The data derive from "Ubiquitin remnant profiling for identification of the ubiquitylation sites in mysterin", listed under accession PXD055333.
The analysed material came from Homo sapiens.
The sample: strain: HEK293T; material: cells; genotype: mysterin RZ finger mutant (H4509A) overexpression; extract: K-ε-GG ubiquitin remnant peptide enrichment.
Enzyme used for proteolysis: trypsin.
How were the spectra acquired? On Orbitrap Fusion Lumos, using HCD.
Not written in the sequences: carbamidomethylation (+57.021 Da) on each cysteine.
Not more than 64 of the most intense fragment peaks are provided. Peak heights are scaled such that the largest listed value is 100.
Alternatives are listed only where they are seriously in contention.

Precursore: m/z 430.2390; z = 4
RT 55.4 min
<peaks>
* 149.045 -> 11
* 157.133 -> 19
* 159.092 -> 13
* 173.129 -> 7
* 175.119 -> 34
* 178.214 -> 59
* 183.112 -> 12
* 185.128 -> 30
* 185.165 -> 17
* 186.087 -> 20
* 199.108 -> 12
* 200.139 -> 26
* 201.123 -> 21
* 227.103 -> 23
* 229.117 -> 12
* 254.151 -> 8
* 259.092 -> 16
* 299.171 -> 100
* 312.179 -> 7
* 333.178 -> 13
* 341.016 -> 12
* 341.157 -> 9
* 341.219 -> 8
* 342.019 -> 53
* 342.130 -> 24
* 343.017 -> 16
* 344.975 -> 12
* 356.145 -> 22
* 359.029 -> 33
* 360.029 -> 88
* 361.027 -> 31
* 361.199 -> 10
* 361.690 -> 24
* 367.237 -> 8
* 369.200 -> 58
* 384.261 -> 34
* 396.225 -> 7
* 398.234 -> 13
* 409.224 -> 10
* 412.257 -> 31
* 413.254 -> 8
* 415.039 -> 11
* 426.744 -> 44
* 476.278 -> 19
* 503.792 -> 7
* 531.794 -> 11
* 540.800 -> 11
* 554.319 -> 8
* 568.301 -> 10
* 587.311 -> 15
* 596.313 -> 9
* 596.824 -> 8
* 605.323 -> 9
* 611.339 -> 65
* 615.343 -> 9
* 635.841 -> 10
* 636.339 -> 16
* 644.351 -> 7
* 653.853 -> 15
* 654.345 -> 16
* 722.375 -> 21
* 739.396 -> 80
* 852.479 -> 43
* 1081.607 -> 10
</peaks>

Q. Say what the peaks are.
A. y1 +R = 175.119 | y2 +H = 312.179 | y3 +G = 369.200 | y4 +K[+114.0429] = 611.339 | y5 +Q = 739.396 | y6 +I = 852.479 | y6^2+ = 426.744 | y7^2+ +V = 476.278 | y8^2+ +E = 540.800 | y9^2+ +E = 605.323 | y10^2+ +P = 653.853 | b2 +LA = 185.128 | b3 +N = 299.171 | b4 +L = 412.257 | y5-NH3 = 722.375 | y5-NH3^2+ = 361.690 | y8-H2O^2+ = 531.794 | y9-H2O^2+ = 596.313 | a2 = 157.133 | a4 = 384.261 | internal-AN = 186.087 | internal-PE-CO = 199.108 | internal-EV-CO = 201.123 | internal-PE = 227.103 | internal-EV = 229.117 | internal-EE = 259.092 | internal-VIQ = 341.219 | internal-PEE = 356.145 | internal-ANLP = 396.225 | internal-PEEVI = 568.301

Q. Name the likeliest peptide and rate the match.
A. LANLPEEVIQK[+114.0429]GHR
Reliability: confident

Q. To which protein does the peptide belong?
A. DNA mismatch repair protein Msh6 (MSH6, P52701), residues 1305 to 1318.